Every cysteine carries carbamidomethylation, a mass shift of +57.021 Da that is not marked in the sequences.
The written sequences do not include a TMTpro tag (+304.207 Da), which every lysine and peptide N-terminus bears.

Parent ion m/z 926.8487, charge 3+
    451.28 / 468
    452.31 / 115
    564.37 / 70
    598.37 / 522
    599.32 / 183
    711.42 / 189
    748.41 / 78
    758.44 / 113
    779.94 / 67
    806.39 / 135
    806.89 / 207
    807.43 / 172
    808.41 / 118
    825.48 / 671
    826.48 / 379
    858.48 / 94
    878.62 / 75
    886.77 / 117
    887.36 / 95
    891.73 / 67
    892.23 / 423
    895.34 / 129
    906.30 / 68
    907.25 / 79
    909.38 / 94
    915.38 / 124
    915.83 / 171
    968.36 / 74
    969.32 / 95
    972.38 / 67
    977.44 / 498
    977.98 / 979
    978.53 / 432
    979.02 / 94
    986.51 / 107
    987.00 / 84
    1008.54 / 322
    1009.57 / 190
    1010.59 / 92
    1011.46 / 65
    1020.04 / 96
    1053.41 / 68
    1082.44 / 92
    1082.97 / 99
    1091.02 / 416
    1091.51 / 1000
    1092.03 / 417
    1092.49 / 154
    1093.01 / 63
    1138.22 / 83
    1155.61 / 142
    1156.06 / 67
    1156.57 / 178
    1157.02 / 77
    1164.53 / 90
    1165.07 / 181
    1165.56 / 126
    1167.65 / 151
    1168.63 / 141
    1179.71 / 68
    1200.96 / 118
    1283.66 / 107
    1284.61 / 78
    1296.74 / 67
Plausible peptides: {"TINDFLFQSQIDNINLFK": "99%"}
Modifications: only the fixed ones
Precursor mass error: -0.2 ppm
Matched intensity: 52%
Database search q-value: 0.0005
Precursor neutral mass: 2777.524 Da
Stretches of unproven order: T1-F5, S9-I11, D12-I14
Annotation: 1091.51 is b16++; 977.98 is b14++; 825.48 is y4+; 598.37 is y2+; 451.28 is y1+; 826.48 is y4+ M+1; 1008.54 is b6+; 806.89 is b11++; 1009.57 is b6+ M+1; 711.42 is y3+; 599.32 is y2+ M+1; 1165.07 is b17++; 807.43 is y4-H2O+; 1167.65 is y7+; 1155.61 is b7+; 1168.63 is y7+ M+1; 895.34 is b5+; 452.31 is y1+ M+1; 1283.66 is b8+; 1284.61 is b8+ M+1

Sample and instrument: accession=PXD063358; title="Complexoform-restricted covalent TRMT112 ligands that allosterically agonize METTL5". The sample was taken from Homo sapiens. Chemical proteomic (activity-based protein profiling) study of bicyclopyrrolidine acrylamide stereoprobes to find proteins they engage stereoselectively in human cancer cells, leading to a TRMT112 ligand that acts only in the METTL5 complex. These runs are fractions of one TMT multiplex from protein-directed ABPP in Ramos cells pretreated with non-alkyne competitors or DMSO and then with stereomatched alkyne probes. Sample conditions: strain: Ramos; material: cells; extract: streptavidin enrichment of probe-labelled proteins (protein-directed ABPP); method: TMT multiplex, MS3, Orbitrap; multiplexed conditions: DMSO or competitors FWG-1A, FWG-1B, FWG-2A, FWG-2B (50 µM, 3 h) followed by alkyne probes FWG-3A, FWG-3B, FWG-4A, FWG-4B (10 µM, 1 h); fraction: 10. Proteolytic enzyme: trypsin. Method used for fragmentation: CID. Low-resolution MS/MS; allow 0.5 m/z on fragment masses.